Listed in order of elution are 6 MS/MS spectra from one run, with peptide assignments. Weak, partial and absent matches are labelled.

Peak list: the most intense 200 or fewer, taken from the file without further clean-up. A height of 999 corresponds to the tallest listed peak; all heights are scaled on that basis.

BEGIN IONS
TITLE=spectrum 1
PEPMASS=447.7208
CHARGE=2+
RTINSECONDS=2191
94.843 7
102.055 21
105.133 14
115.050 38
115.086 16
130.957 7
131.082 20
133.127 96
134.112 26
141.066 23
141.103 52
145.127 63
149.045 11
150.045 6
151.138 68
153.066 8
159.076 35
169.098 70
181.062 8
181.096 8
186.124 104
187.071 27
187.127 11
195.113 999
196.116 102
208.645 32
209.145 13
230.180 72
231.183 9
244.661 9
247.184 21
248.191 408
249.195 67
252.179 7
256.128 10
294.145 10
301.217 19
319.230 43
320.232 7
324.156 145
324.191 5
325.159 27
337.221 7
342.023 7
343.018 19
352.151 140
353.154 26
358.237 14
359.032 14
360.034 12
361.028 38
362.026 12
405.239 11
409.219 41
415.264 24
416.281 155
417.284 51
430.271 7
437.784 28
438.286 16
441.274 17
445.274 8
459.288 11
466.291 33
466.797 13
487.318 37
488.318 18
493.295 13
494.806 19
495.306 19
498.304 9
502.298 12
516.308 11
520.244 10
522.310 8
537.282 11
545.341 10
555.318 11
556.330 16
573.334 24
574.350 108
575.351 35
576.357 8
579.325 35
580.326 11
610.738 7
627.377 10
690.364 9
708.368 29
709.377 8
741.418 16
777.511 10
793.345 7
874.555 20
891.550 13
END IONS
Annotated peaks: 409.219 is y3, 522.310 is y4, 579.325 is y5, 708.368 is y6, 187.071 is b2, 690.364 is y6-H2O, 159.076 is a2, 102.055 is imm. E, 580.326 is y5 isotope, 709.377 is y6 isotope
Top hit: ADEGISFR
How sure: doubtful, 30%

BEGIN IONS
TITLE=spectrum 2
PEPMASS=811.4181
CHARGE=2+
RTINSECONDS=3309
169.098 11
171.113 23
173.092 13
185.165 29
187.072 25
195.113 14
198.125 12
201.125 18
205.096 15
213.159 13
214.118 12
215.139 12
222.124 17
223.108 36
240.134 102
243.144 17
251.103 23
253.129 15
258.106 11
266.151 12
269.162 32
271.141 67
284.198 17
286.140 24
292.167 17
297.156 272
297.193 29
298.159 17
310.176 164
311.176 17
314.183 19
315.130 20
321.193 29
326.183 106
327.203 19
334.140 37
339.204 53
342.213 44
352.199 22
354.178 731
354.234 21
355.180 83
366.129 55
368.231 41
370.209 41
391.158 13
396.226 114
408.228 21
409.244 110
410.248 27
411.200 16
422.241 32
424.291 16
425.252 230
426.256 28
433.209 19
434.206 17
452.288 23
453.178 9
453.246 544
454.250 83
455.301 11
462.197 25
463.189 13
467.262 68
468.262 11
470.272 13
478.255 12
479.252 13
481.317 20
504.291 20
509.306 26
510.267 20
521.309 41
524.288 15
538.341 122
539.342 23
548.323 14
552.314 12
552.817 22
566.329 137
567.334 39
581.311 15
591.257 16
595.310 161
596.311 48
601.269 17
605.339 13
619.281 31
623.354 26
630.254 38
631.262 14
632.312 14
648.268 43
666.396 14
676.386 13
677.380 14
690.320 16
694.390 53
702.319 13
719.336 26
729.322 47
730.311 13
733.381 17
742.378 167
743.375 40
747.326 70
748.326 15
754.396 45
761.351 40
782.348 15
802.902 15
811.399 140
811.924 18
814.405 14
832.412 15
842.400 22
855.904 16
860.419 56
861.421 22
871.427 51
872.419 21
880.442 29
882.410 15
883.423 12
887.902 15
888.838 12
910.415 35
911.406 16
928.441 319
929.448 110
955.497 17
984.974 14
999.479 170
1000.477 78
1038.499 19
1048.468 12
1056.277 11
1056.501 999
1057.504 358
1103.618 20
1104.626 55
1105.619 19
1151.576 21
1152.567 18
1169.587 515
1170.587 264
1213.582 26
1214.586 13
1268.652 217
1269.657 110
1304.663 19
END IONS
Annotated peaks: 310.176 is y2, 409.244 is y3, 595.310 is y5, 742.378 is y6, 871.427 is y7, 928.441 is y8, 999.479 is y9, 1056.501 is y10, 1169.587 is y11, 1268.652 is y12, 354.178 is b2, 453.246 is b3, 566.329 is b4, 623.354 is b5, 694.390 is b6, 1213.582 is b11, 292.167 is y2-H2O, 1038.499 is y10-H2O, 1151.576 is y11-H2O, 548.323 is b4-H2O, 605.339 is b5-H2O, 326.183 is a2, 425.252 is a3, 666.396 is a6, 802.902 is p-NH3++, 171.113 is IG internal, 185.165 is VI-CO internal, 187.072 is GE internal, 205.096 is FG internal, 213.159 is VI internal, 286.140 is GEV internal, 315.130 is GAGE internal, 334.140 is GEF internal, 342.213 is K[GG]V internal, 391.158 is GEFG internal, 433.209 is FGEV internal, 455.301 is K[GG]VI internal, 355.180 is b2 isotope, 410.248 is y3 isotope, 426.256 is a3 isotope, 454.250 is b3 isotope, 567.334 is b4 isotope, 596.311 is y5 isotope, 743.375 is y6 isotope, 929.448 is y8 isotope, 1000.477 is y9 isotope, 1057.504 is y10 isotope, 1170.587 is y11 isotope, 1214.586 is b11 isotope, 1269.657 is y12 isotope
Top hit: [Gln->pyro-Glu]-QK[GG]VIGAGEFGEVYK
How sure: confident, 99%

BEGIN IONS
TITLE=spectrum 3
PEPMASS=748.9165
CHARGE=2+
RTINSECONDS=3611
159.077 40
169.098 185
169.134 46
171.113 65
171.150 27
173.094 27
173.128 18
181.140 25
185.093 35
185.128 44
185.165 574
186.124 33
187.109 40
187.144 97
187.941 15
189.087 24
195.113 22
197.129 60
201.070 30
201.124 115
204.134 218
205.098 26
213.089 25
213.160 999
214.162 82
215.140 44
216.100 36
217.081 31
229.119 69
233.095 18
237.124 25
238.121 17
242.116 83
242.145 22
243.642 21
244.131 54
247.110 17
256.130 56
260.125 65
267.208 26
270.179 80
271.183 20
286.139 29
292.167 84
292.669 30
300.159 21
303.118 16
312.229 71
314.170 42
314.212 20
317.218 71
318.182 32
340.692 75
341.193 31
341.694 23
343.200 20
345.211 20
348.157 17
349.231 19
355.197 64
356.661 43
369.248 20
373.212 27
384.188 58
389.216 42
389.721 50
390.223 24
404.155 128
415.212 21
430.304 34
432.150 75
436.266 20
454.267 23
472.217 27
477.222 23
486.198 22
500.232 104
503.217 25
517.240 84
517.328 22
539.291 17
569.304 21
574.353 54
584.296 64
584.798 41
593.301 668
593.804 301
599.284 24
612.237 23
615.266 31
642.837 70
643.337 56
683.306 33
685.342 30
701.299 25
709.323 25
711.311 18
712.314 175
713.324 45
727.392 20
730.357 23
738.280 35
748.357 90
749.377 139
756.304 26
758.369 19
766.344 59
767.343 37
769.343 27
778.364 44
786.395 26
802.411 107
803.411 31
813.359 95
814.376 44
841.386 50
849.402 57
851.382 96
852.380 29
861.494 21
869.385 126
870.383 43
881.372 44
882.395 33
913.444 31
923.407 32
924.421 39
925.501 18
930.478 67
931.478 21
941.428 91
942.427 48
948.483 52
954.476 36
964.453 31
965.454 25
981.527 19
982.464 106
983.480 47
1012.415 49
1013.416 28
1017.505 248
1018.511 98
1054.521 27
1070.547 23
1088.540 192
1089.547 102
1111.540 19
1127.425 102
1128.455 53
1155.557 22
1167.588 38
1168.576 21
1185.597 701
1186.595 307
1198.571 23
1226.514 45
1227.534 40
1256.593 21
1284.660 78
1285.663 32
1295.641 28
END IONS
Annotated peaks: 204.134 is y2, 317.218 is y3, 430.304 is y4, 574.353 is y6, 802.411 is y7, 930.478 is y8, 1017.505 is y9, 1088.540 is y10, 1185.597 is y11, 593.301 is y11++, 1284.660 is y12, 642.837 is y12++, 213.160 is b2, 312.229 is b3, 186.124 is y2-H2O, 187.109 is y2-NH3, 913.444 is y8-NH3, 1167.588 is y11-H2O, 1168.576 is y11-NH3, 584.296 is y11-H2O++, 185.165 is a2, 159.077 is AS internal, 169.098 is PA internal, 169.134 is VP-CO internal, 171.113 is IG internal, 173.128 is SL-CO internal, 197.129 is VP internal, 201.124 is SL internal, 216.100 is SQ internal, 238.121 is PAS-H2O internal, 256.130 is PAS internal, 355.197 is VPAS internal, 384.188 is PASQ internal, 214.162 is b2 isotope, 584.798 is y11-H2O++ isotope, 593.804 is y11++ isotope, 643.337 is y12++ isotope, 803.411 is y7 isotope, 931.478 is y8 isotope, 1018.511 is y9 isotope, 1089.547 is y10 isotope, 1186.595 is y11 isotope, 1285.663 is y12 isotope
Top hit: LVVPASQC[+125.0477]GSLIGK
How sure: fairly confident, 90%

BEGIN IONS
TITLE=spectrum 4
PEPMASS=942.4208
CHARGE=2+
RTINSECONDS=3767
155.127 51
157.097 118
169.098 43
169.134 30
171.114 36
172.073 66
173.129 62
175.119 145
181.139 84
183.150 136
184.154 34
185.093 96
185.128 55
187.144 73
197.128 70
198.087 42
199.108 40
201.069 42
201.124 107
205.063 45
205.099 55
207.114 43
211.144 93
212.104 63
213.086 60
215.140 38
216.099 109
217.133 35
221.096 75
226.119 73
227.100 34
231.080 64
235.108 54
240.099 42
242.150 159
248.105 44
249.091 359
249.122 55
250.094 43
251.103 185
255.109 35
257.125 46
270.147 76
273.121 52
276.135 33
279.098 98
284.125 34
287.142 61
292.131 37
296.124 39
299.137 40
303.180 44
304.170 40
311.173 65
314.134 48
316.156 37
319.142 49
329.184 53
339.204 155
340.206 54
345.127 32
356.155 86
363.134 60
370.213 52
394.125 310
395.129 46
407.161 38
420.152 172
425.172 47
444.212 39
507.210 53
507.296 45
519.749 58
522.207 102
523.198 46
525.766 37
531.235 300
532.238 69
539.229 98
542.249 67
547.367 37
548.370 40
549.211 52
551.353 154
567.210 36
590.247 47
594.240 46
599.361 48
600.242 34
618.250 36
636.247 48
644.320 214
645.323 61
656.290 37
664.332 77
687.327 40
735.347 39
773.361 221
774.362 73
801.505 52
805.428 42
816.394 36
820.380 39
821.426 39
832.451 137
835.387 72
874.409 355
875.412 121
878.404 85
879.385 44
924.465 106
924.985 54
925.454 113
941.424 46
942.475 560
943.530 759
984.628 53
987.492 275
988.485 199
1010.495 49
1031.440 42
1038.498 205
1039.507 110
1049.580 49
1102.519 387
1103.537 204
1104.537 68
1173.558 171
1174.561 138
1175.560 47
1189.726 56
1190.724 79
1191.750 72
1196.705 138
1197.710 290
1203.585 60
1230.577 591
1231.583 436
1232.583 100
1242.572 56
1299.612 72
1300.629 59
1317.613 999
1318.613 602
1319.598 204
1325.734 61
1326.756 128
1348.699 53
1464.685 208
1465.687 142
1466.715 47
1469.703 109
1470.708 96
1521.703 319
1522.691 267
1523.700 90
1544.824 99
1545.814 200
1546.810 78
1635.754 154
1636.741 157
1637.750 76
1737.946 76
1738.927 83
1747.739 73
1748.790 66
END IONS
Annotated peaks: 175.119 is y1, 303.180 is y2, 531.235 is y3, 644.320 is y4, 773.361 is y5, 874.409 is y6, 987.492 is y7, 1102.519 is y8, 1173.558 is y9, 1230.577 is y10, 1317.613 is y11, 1464.685 is y12, 1521.703 is y13, 1635.754 is y14, 249.091 is b2, 363.134 is b3, 420.152 is b4, 1299.612 is y11-H2O, 185.093 is b2-CH4SO, 231.080 is b2-H2O, 299.137 is b3-CH4SO, 356.155 is b4-CH4SO, 549.211 is b5-H2O, 636.247 is b6-H2O, 221.096 is a2, 172.073 is NG internal, 187.144 is LT-CO internal, 197.128 is LT-H2O internal, 198.087 is TN-H2O internal, 205.099 is GF internal, 207.114 is FS-CO internal, 215.140 is LT internal, 216.099 is TN internal, 235.108 is FS internal, 255.109 is TNG-H2O internal, 273.121 is TNG internal, 292.131 is GFS internal, 319.142 is NGF internal, 250.094 is b2 isotope, 532.238 is y3 isotope, 645.323 is y4 isotope, 774.362 is y5 isotope, 875.412 is y6 isotope, 1174.561 is y9 isotope, 1175.560 is y9 2nd isotope, 1231.583 is y10 isotope, 1232.583 is y10 2nd isotope, 1318.613 is y11 isotope, 1465.687 is y12 isotope
Top hit: M[+15.9949]TNGFSGADLTEIC[+125.0477]QR
How sure: fairly confident, 90%

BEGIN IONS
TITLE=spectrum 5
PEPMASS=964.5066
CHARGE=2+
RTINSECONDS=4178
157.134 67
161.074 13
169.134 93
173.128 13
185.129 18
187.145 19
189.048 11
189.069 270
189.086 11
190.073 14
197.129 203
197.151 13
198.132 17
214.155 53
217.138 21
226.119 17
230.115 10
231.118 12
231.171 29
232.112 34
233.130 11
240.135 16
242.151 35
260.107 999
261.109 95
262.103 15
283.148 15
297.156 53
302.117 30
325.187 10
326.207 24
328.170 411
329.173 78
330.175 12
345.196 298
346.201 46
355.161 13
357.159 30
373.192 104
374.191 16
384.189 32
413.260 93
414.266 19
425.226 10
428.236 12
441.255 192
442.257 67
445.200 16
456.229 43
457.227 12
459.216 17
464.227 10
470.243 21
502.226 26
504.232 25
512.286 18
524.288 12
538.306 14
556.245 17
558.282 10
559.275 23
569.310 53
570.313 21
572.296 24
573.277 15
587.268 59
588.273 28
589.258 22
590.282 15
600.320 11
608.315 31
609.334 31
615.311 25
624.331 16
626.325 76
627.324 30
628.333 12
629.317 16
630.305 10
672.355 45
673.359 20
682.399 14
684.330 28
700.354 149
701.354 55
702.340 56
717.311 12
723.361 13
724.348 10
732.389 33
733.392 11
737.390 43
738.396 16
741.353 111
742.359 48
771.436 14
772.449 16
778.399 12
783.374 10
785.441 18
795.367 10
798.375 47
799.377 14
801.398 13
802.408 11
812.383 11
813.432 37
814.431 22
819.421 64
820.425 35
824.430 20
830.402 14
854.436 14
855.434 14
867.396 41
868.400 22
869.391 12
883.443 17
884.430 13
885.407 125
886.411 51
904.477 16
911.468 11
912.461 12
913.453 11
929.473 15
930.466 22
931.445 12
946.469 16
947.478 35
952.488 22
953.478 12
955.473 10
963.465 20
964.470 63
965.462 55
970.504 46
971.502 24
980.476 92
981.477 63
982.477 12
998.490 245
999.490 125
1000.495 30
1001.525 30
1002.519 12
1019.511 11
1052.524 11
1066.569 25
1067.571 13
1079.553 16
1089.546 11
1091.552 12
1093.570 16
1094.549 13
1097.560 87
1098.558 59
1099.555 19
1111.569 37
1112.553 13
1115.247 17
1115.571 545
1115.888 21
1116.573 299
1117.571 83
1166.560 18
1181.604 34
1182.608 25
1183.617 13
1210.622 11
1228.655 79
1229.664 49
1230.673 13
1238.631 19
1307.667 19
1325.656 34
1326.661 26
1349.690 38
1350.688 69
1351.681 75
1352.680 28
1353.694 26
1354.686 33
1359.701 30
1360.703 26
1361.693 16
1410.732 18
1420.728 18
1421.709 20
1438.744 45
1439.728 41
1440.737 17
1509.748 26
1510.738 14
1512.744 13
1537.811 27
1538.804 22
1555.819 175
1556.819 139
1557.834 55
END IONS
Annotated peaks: 231.171 is y2, 732.389 is y6, 819.421 is y7, 947.478 is y8, 1115.571 is y10, 558.282 is y10++, 1228.655 is y11, 1359.701 is y12, 1555.819 is y14, 189.069 is b2, 260.107 is b3, 373.192 is b4, 470.243 is b5, 569.310 is b6, 700.354 is b7, 813.432 is b8, 1438.744 is b13, 929.473 is y8-H2O, 1097.560 is y10-H2O, 1537.811 is y14-H2O, 161.074 is a2, 232.112 is a3, 345.196 is a4, 672.355 is a7, 785.441 is a8, 157.134 is AI-CO internal, 169.134 is PV-CO internal, 185.129 is AI internal, 197.129 is PV internal, 231.118 is VM internal, 242.151 is GAI internal, 297.156 is PAQ internal, 328.170 is PVM internal, 330.175 is SK[GG] internal, 384.189 is PAQS internal, 441.255 is IPVM internal, 502.226 is SK[GG]DG internal, 538.306 is PVMIP internal, 626.325 is PAQSK[GG] internal, 741.353 is PAQSK[GG]D internal, 190.073 is b2 isotope, 198.132 is PV internal isotope, 261.109 is b3 isotope, 329.173 is PVM internal isotope, 346.201 is a4 isotope, 374.191 is b4 isotope, 442.257 is IPVM internal isotope, 570.313 is b6 isotope, 627.324 is PAQSK[GG] internal isotope, 673.359 is a7 isotope, 701.354 is b7 isotope, 733.392 is y6 isotope, 742.359 is PAQSK[GG]D internal isotope, 814.431 is b8 isotope, 820.425 is y7 isotope, 1098.558 is y10-H2O isotope, 1099.555 is y10-H2O 2nd isotope, 1116.573 is y10 isotope, 1117.571 is y10 2nd isotope, 1229.664 is y11 isotope, 1230.673 is y11 2nd isotope, 1360.703 is y12 isotope, 1538.804 is y14-H2O isotope, 1556.819 is y14 isotope, 1557.834 is y14 2nd isotope
Top hit: MGAIPVMIPAQSK[GG]DGSIV
How sure: confident, 99%

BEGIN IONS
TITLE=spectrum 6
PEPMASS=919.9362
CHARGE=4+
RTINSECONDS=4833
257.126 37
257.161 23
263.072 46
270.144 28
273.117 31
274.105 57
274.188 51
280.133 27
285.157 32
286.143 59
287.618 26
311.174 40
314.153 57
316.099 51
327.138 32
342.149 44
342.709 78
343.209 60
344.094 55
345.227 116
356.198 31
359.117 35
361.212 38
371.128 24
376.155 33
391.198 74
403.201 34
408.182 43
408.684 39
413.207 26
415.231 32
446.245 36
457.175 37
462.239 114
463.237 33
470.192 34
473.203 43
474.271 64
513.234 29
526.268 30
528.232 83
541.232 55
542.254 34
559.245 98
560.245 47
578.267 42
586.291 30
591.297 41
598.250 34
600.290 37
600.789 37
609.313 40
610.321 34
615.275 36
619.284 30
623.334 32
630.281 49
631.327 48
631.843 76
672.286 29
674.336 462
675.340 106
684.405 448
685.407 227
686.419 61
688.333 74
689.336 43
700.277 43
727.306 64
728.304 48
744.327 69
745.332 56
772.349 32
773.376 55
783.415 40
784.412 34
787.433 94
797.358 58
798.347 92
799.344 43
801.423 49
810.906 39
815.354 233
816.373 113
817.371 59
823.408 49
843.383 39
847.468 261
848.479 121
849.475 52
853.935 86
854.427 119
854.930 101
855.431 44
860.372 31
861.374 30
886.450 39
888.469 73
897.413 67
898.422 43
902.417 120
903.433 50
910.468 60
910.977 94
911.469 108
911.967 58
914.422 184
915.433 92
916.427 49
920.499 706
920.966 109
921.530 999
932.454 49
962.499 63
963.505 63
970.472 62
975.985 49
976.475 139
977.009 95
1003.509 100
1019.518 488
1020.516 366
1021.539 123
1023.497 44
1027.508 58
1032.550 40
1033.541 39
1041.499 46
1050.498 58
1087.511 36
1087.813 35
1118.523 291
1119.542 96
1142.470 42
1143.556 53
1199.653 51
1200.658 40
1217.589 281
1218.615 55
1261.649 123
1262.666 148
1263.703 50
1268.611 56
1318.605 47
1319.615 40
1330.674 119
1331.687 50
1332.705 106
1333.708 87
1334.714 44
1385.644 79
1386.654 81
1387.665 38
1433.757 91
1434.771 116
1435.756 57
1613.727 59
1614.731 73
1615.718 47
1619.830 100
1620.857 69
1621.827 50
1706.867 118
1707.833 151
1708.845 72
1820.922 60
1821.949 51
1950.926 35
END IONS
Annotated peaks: 274.188 is y2, 345.227 is y3, 474.271 is y4, 684.405 is y6, 342.709 is y6++, 847.468 is y7, 962.499 is y8, 1019.518 is y9, 1261.649 is y10, 631.327 is y10++, 1332.705 is y11, 1433.757 is y12, 1619.830 is y14, 1706.867 is y15, 853.935 is y15++, 910.468 is y16++, 975.985 is y17++, 1032.550 is y18++, 559.245 is b6, 630.281 is b7, 744.327 is b8, 815.354 is b9, 914.422 is b10, 1027.508 is b11, 1385.644 is b15, 257.161 is y2-NH3, 415.231 is y7-H2O++, 773.376 is y13-NH3++, 327.138 is b4-H2O, 541.232 is b6-H2O, 727.306 is b8-NH3, 797.358 is b9-H2O, 798.347 is b9-NH3, 897.413 is b10-NH3, 257.126 is ANA internal, 274.105 is EGS internal, 285.157 is VAN internal, 286.143 is DVA internal, 376.155 is DYP internal, 457.175 is DC[+125.0477]I internal, 343.209 is y6++ isotope, 560.245 is b6 isotope, 685.407 is y6 isotope, 728.304 is b8-NH3 isotope, 745.332 is b8 isotope, 799.344 is b9-NH3 isotope, 848.479 is y7 isotope, 849.475 is y7 2nd isotope, 898.422 is b10-NH3 isotope, 910.977 is y16++ isotope, 915.433 is b10 isotope, 963.505 is y8 isotope, 1020.516 is y9 isotope, 1333.708 is y11 isotope, 1334.714 is y11 2nd isotope, 1386.654 is b15 isotope, 1387.665 is b15 2nd isotope, 1434.771 is y12 isotope
Top hit: AEGSDVANAVLDGADC[+125.0477]IMLSGETAK[+114.0429]GDYPLEAVR
How sure: fairly confident, 90%

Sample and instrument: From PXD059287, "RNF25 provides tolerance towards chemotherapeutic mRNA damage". The origin of the sample is Homo sapiens. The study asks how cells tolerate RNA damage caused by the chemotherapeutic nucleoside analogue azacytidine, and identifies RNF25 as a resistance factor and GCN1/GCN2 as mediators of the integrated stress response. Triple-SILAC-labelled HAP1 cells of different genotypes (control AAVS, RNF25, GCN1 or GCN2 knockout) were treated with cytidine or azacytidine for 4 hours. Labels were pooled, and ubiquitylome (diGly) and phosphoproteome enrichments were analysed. Sample details: strain: HAP1; material: cells; dose: 5 µM; time: 4 hours; extract: diGly (ubiquitin remnant) peptide enrichment. The digestion used trypsin. Peptides were fragmented with HCD and the spectra were recorded on Q Exactive Plus.